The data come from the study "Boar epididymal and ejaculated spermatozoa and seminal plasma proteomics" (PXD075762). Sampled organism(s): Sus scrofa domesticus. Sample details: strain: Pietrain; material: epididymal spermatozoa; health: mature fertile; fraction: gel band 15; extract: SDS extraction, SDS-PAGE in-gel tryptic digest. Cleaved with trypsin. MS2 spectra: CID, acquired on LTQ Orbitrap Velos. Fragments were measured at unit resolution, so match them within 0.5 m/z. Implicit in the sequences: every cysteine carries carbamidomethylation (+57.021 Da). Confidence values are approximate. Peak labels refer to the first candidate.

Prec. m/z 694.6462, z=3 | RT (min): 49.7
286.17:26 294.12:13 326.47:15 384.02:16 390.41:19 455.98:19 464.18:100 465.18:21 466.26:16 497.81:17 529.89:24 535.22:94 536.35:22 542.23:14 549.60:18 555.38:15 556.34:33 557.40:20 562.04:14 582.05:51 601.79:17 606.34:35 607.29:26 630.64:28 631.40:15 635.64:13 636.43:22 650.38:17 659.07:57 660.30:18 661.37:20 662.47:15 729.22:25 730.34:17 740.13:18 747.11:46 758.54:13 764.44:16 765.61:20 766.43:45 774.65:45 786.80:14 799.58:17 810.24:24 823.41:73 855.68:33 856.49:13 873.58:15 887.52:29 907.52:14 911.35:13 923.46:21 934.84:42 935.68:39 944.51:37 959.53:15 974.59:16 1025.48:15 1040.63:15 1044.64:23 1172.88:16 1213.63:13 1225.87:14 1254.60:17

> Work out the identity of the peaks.
| m/z | ion |
|---|---|
| 286.17 | b3 |
| 464.18 | y3 |
| 465.18 | y3 isotope |
| 535.22 | y4 |
| 536.35 | y4 isotope |
| 556.34 | b7-H2O |
| 606.34 | y5 |
| 630.64 | b14 2+ |
| 659.07 | b15 2+ |
| 758.54 | b9 |
| 765.61 | b17-H2O 2+ |
| 766.43 | y6 |
| 774.65 | b17 2+ |
| 810.24 | b18 2+ |
| 823.41 | y7 |
| 855.68 | y17 2+ |
| 873.58 | b10 |
| 934.84 | y19 2+ |
| 944.51 | b11 |

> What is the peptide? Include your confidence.
* TLASGGSALDAVESGCAACER - 0.99

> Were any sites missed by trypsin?
No, none.